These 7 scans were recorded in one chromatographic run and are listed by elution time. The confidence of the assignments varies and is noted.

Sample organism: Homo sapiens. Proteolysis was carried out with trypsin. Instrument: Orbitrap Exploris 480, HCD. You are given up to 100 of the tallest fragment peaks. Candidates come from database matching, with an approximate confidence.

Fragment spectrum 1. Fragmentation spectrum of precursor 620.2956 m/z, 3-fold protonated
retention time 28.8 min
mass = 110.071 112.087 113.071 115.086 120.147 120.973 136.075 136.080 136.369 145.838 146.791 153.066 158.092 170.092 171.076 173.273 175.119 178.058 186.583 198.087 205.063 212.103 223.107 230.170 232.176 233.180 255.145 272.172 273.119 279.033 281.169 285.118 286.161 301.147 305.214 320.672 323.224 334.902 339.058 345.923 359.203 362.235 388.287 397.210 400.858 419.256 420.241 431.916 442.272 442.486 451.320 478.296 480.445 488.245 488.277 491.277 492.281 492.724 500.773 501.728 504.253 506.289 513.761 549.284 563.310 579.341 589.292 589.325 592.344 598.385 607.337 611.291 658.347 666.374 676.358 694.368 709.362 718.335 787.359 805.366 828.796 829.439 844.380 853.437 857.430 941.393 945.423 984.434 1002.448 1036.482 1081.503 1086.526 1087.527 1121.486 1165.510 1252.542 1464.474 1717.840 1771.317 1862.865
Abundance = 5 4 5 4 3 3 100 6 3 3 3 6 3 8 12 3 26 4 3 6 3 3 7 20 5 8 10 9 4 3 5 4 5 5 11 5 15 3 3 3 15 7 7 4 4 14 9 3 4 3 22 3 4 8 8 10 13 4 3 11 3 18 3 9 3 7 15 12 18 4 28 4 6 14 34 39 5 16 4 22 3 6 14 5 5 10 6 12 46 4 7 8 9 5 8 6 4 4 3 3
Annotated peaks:
  112.087 imm R-NH3
  136.075 imm Y
  158.092 y1-NH3
  175.119 y1
  255.145 y2-NH3
  272.172 y2
  285.118 internal GTGS[-18.0106]
  305.214 cleaved tag
  359.203 y3
  362.235 b1
  419.256 b2
  478.296 a3
  488.245 y4
  488.277 b3-H2O
  492.724 y10-H2O 2+
  501.728 y10 2+
  506.289 b3
  579.341 a4
  589.292 y5
  589.325 b4-H2O
  607.337 b4
  666.374 a5
  676.358 b5-H2O
  694.368 b5
  718.335 y6
  787.359 y7
  829.439 a6
  844.380 y8
  857.430 b6
  945.423 y9
  984.434 y10-H2O
  1002.448 y10
  1165.510 y11
  1252.542 y12
Peptide call: [+304.2071]-GGSTSYGTGS[-18.0106]ETESPR [60%]; alternatively [+304.2071]-GGSTSYGT[-18.0106]GSETESPR [20%]; alternatively something else [20%]

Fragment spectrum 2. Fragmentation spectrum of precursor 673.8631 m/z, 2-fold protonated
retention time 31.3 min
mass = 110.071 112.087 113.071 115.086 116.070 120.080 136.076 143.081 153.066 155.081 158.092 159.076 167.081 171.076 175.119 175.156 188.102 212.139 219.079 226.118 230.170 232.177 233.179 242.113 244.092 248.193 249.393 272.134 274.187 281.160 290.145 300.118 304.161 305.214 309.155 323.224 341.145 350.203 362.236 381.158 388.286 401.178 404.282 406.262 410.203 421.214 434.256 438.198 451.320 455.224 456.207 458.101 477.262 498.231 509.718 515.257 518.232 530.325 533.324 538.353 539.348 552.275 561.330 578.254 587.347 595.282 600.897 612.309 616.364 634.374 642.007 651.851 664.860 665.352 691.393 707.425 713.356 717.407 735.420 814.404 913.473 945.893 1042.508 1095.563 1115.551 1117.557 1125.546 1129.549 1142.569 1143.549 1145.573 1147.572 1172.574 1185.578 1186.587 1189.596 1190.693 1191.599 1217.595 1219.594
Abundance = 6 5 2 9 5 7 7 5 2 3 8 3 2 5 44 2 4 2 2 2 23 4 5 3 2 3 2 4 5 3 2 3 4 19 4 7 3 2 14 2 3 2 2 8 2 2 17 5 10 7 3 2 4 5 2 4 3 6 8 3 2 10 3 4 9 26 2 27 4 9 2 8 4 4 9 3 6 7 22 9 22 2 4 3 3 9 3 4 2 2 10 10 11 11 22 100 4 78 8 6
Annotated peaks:
  112.087 imm R-NH3
  158.092 y1-NH3
  175.119 y1
  304.161 y2
  305.214 cleaved tag
  309.155 internal PPN
  341.145 internal PNQ[+0.9840]
  401.178 y3-NH3
  406.262 a1
  410.203 internal TPPN
  434.256 b1
  438.198 internal PPNQ[+0.9840]
  498.231 y4-NH3
  515.257 y4
  533.324 b2
  595.282 y5-NH3
  612.309 y5
  616.364 b3-H2O
  634.374 b3
  664.860 precursor-H2O 2+
  665.352 precursor-NH3 2+
  707.425 a4
  713.356 y6
  717.407 b4-H2O
  735.420 b4
  814.404 y7
  913.473 y8
Peptide call: [+304.2071]-EVTTPPNQ[+0.9840]R [99%]
Formula: C51[13C]7H96N14[15N]2O20
Error: -3.4 ppm
Backbone bonds with an ion: 7 of 8
From protein: Collagen alpha-1(XII) chain (COL12A1, Q99715)

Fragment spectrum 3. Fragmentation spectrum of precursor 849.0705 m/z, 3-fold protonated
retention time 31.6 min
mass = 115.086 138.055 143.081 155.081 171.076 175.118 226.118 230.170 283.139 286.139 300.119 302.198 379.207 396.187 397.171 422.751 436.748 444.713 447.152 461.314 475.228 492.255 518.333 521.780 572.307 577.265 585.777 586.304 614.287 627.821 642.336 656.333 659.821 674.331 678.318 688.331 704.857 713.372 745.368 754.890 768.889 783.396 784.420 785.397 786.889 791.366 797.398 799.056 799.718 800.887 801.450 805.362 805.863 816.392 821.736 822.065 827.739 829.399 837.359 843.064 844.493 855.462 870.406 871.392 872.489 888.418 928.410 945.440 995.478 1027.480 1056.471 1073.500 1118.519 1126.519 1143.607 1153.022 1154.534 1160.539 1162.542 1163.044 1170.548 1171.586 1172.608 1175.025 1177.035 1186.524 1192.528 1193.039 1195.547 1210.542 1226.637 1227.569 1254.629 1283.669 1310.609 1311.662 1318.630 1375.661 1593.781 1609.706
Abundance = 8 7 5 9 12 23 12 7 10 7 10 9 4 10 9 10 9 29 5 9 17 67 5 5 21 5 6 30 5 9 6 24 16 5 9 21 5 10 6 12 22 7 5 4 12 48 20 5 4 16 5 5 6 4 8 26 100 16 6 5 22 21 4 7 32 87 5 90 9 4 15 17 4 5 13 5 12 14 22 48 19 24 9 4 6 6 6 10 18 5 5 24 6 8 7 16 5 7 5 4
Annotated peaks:
  143.081 internal GP[+15.9949]-CO
  155.081 internal GP
  171.076 internal GP[+15.9949]
  175.118 y1
  226.118 internal PQ
  283.139 internal GPQ
  300.119 internal P[+15.9949]GE
  379.207 y3
  396.187 y7 2+
  397.171 internal PP[+15.9949]GE
  436.748 b6 2+
  444.713 y8 2+
  447.152 internal P[+15.9949]GEM[+15.9949]
  461.314 b1
  475.228 y4-NH3
  492.255 y4
  518.333 b2
  521.780 b8 2+
  577.265 y11-NH3 2+
  585.777 y11 2+
  586.304 b9 2+
  614.287 y12 2+
  659.821 b10 2+
  678.318 y6
  688.331 b11 2+
  784.420 b5-NH3
  791.366 y7
  800.887 b13 2+
  801.450 b5
  805.362 y16-CH4SO 2+
  805.863 y16-CH4SO 2+ isotope
  827.739 precursor-CH4SO 3+
  829.399 b14 2+
  837.359 y16 2+
  843.064 precursor-H2O 3+
  844.493 a6
  855.462 b6-NH3
  870.406 y8-H2O
  871.392 y8-NH3
  872.489 b6
  888.418 y8
  928.410 y9-NH3
  945.440 y9
  1027.480 b18 2+
  1056.471 y10-NH3
  1073.500 y10
  1170.548 y11
  1177.035 b21-H2O 2+
  1210.542 y12-NH3
  1227.569 y12
  1254.629 b10-CH4SO
  1310.609 y13-CH4SO
  1311.662 b11-CH4SO
  1318.630 b10
  1375.661 b11
  1593.781 b14-CH4SO
Peptide call: [+304.2071]-RGP[+15.9949]P[+15.9949]GAP[+15.9949]GEM[+15.9949]GPQGPP[+15.9949]GEP[+15.9949]GFR [75%]; alternatively something else [25%]

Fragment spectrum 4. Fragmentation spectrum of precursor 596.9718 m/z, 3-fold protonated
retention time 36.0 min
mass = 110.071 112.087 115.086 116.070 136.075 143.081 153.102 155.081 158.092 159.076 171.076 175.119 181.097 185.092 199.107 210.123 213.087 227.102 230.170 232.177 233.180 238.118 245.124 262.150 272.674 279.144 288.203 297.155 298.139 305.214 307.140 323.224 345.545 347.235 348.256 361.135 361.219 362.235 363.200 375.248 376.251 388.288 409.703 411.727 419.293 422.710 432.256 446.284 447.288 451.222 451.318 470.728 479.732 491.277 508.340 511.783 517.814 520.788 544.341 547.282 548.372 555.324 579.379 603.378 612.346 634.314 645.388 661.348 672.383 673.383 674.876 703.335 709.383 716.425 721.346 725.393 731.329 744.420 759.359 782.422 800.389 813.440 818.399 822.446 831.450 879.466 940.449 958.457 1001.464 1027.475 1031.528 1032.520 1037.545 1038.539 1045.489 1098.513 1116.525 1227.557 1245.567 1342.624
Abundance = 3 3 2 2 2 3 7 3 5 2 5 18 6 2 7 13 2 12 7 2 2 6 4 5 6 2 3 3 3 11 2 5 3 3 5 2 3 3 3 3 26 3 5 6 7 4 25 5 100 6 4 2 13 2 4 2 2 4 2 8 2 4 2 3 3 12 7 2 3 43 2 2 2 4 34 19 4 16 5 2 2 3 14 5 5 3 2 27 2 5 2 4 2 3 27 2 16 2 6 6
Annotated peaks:
  112.087 imm R-NH3
  153.102 internal T[-18.0106]P-CO
  158.092 y1-NH3
  159.076 internal AS
  175.119 y1
  181.097 internal T[-18.0106]P
  185.092 internal PS
  199.107 internal PE-CO
  227.102 internal PE
  238.118 internal GT[-18.0106]P
  245.124 y2-NH3
  262.150 y2
  298.139 internal APE
  305.214 cleaved tag
  348.256 a1
  361.135 internal SSDA
  361.219 y3
  376.251 b1
  409.703 y8 2+
  419.293 a2
  432.256 y4
  447.288 b2
  451.222 y9 2+
  470.728 y10-H2O 2+
  479.732 y10 2+
  544.341 b3
  547.282 y5
  634.314 y6
  645.388 a4
  673.383 b4
  703.335 y7-H2O
  716.425 a5
  721.346 y7
  744.420 b5
  800.389 y8-H2O
  813.440 b6-H2O
  818.399 y8
  831.450 b6
  940.449 y10-H2O
  958.457 y10
  1027.475 y11-H2O
  1045.489 y11
  1098.513 y12-H2O
  1116.525 y12
  1227.557 y13-H2O
  1245.567 y13
  1342.624 y14
Peptide call: [+304.2071]-AAPEASGT[-18.0106]PSSDAVSR [90%]
Formula: C68[13C]7H122N20[15N]2O28
Error: -2.2 ppm
Backbone bonds with an ion: 15 of 15
From protein: Coronin-1A (CORO1A, P31146)

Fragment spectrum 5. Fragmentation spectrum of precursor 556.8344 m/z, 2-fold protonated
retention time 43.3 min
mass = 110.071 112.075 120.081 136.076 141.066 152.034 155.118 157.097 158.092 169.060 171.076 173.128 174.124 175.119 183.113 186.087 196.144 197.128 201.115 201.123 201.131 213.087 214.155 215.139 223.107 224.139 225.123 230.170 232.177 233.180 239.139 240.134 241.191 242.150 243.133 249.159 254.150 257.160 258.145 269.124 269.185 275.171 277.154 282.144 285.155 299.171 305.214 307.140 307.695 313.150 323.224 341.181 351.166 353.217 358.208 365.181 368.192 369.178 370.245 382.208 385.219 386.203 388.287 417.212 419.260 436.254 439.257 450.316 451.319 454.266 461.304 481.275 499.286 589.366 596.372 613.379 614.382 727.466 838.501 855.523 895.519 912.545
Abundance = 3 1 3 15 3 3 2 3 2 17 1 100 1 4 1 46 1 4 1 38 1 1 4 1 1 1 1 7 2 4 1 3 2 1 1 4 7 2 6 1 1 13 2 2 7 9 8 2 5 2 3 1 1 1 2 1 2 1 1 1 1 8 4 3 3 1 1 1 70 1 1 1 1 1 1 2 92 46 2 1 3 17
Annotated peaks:
  136.076 imm Y
  157.097 internal VG
  158.092 internal GQ-CO
  173.128 a2
  183.113 b2-H2O
  186.087 internal GQ
  201.123 b2
  214.155 internal QL-CO
  240.134 b3-H2O
  242.150 internal QL
  249.159 internal LY-CO
  258.145 b3
  277.154 internal LY
  285.155 internal VGQ
  299.171 internal GQL
  305.214 cleaved tag
  358.208 a4
  368.192 b4-H2O
  369.178 b4-NH3
  386.203 b4
  451.319 y1
  481.275 b5-H2O
  499.286 b5
  596.372 y2-H2O
  614.382 y2
  727.466 y3
  838.501 y4-NH3
  855.523 y4
  895.519 y5-NH3
  912.545 y5
Peptide call: TVGQLYK[+304.2071] [98%]
Formula: C45[13C]7H86N10[15N]2O14
Error: -1.8 ppm
Backbone bonds with an ion: 5 of 6

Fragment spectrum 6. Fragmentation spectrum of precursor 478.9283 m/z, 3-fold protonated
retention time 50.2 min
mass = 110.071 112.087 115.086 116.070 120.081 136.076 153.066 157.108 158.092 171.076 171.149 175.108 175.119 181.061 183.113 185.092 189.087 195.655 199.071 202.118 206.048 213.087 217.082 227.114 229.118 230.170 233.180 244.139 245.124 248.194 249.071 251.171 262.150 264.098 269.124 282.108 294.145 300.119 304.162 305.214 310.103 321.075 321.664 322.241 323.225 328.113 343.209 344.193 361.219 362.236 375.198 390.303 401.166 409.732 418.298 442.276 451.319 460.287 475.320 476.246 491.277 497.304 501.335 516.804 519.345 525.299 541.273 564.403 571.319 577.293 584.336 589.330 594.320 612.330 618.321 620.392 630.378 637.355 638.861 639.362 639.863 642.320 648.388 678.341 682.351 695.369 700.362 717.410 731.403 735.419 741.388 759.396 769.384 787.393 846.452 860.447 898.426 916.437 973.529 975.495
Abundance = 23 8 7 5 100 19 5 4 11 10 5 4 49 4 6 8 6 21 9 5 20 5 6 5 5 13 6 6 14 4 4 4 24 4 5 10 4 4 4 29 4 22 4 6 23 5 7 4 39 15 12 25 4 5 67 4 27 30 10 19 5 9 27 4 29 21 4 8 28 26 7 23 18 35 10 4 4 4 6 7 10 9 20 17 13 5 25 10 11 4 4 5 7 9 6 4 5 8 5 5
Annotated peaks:
  112.087 imm R-NH3
  157.108 y1-H2O
  158.092 y1-NH3
  175.119 y1
  244.139 y2-H2O
  245.124 y2-NH3
  262.150 y2
  305.214 cleaved tag
  310.103 internal ESE[-18.0106]-H2O
  328.113 internal ESE[-18.0106]
  343.209 y3-H2O
  344.193 y3-NH3
  361.219 y3
  390.303 a1
  418.298 b1
  442.276 y4-H2O
  460.287 y4
  501.335 b2-H2O
  519.345 b2
  571.319 y5-H2O
  589.330 y5
  620.392 a3
  630.378 b3-H2O
  648.388 b3
  682.351 y6-H2O
  700.362 y6
  717.410 b4-H2O
  735.419 b4
  769.384 y7-H2O
  787.393 y7
  846.452 b5
  898.426 y8-H2O
  916.437 y8
  975.495 b6
Peptide call: [+304.2071]-ITESE[-18.0106]EVVSR [80%]; alternatively [+304.2071]-ITESEE[-18.0106]VVSR [10%]
From protein: Prelamin-A/C (LMNA, P02545)

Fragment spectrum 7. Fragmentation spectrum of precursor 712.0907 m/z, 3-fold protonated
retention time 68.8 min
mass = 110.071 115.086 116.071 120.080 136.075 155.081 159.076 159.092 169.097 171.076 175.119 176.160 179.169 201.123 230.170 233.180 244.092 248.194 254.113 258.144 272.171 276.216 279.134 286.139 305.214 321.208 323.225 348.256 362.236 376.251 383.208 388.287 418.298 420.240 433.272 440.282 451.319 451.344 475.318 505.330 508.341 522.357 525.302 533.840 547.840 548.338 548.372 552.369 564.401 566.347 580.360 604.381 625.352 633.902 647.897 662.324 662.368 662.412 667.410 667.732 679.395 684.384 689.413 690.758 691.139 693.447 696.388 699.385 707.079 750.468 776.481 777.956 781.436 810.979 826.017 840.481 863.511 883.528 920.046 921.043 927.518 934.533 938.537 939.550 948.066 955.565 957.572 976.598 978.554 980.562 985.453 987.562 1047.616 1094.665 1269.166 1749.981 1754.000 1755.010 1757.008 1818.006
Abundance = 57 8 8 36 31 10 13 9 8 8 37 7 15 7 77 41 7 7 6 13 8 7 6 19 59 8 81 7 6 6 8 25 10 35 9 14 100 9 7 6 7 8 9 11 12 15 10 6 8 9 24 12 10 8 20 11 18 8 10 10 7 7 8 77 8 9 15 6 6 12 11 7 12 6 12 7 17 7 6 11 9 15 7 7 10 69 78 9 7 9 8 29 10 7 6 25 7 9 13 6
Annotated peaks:
  305.214 cleaved tag
  420.240 b1
  451.319 y1
  505.330 a2
  547.840 b4 2+
  548.338 b4 2+ isotope
  580.360 y2
  604.381 b5 2+
  647.897 b6 2+
  662.368 b3
  690.758 precursor-CH4SO 3+
  693.447 y3
  776.481 y4-CH4SO
  777.956 b8 2+
  840.481 y4
  863.511 y5-CH4SO
  927.518 y5
  976.598 y6-CH4SO
  1094.665 b4
Peptide call: [+304.2071]-N[+0.9840]IEK[+304.2071]ISM[+15.9949]LEK[+304.2071] [99%]
Formula: C76[13C]21H167N15[15N]6O28S
Error: -1.6 ppm
Backbone bonds with an ion: 8 of 9
From protein: Prothrombin (F2, P00734)